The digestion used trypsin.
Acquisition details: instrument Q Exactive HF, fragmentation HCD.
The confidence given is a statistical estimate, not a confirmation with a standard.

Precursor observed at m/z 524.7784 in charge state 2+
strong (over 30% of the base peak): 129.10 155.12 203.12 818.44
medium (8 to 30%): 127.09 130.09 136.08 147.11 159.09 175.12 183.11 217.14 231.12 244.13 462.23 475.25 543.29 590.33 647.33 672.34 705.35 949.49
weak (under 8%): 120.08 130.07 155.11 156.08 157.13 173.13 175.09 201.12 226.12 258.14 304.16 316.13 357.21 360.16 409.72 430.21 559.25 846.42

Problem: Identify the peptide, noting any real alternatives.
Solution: VMLDKWEK
Probability correct: 99%
Competing matches: none in contention

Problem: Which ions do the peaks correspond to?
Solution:
- 147.11: y1+ +K
- 462.23: y3+ +WE
- 590.33: y4+ +K
- 705.35: y5+ +D
- 818.44: y6+ +L
- 409.72: y6++
- 949.49: y7+ +M
- 475.25: y7++
- 231.12: b2+ +VM
- 129.10: y1-H2O+
- 130.09: y1-NH3+
- 258.14: y2-H2O+
- 203.12: a2+
- 244.13: DK internal
- 316.13: WE internal
- 357.21: LDK internal
- 360.16: MLD internal
- 430.21: DKW internal
- 543.29: LDKW internal
- 559.25: DKWE internal
- 159.09: imm W

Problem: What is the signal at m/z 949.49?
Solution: The signal at m/z 949.49 corresponds to y7+, namely the last 7 residues (MLDKWEK), charge 1+.

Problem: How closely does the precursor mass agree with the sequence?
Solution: With a calculated m/z of 524.7784, the error comes to -0.1 ppm.